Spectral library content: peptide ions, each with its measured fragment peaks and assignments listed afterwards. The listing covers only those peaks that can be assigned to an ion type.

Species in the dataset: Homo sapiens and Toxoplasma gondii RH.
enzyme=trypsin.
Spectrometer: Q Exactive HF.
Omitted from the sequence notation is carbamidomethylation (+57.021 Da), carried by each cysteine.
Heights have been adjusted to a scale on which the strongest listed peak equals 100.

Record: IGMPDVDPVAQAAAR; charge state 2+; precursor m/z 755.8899
• (783.4484;100) = y_8
• (1209.6234;46) = y_12
• (898.4777;39) = y_9
• (997.5453;22) = y_10
• (1112.5687;17) = y_11
• (427.1835;11) = internal PDVD
• (605.3165;8) = y_12^2+
• (587.3309;7) = y_6
• (213.0874;4) = internal PD
• (312.1558;3) = internal PDV
• (686.3959;2) = y_7
• (175.1194;2) = y_1
• (516.2925;1) = y_5
• (185.0924;1) = internal PD-CO
• (171.1133;1) = b_2
P(correct): 99%